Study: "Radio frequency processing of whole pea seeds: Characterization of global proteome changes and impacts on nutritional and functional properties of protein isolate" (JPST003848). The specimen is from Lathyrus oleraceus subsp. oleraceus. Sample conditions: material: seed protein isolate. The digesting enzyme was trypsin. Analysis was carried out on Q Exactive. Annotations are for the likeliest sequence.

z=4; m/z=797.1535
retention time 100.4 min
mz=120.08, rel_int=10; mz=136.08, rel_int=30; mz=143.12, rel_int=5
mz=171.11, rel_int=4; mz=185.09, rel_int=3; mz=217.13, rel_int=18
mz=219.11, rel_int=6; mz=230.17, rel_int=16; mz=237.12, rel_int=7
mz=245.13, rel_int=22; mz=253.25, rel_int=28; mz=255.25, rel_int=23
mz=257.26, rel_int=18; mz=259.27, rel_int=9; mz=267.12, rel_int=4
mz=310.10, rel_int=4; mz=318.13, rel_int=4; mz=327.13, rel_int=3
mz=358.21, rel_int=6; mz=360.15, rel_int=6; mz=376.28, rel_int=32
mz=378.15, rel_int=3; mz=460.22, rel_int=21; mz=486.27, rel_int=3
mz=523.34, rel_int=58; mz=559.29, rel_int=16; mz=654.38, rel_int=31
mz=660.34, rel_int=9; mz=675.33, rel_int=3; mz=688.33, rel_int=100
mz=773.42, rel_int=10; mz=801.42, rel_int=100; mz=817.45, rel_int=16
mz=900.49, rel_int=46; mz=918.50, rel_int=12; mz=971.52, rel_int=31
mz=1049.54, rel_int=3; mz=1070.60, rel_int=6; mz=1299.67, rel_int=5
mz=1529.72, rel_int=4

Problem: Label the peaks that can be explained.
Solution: 376.28 = y1 | 523.34 = y2 | 654.38 = y3 | 817.45 = y4 | 918.50 = y5 | 1049.54 = y6 | 1529.72 = y10 | 460.22 = b2 | 559.29 = b3 | 688.33 = b4 | 801.42 = b5 | 900.49 = b6 | 971.52 = b7 | 1070.60 = b8 | 1299.67 = b10 | 660.34 = a4 | 773.42 = a5 | 143.12 = internal VA-CO | 171.11 = internal VA | 217.13 = internal PF-CO | 245.13 = internal PF | 318.13 = internal TTD | 327.13 = internal NDP | 358.21 = internal PFI | 360.15 = internal DPF | 675.33 = internal PFITTD | 120.08 = immonium F | 136.08 = immonium Y | 230.17 = cleaved tag

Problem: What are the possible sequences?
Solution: (tmt)-DDVELVAVNDPFITTDYMTYMFK(tmt) (confidence 99%)

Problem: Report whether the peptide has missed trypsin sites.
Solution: Zero missed sites.

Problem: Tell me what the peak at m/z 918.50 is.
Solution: mz=918.50; ion=y5; description=the last 5 residues (TYMFK), charge 1+

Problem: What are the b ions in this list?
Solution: b2, b3, b4, b5, b6, b7, b8 and b10.

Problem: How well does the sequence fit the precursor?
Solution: The computed m/z is 797.1511; the error is therefore +3.0 ppm.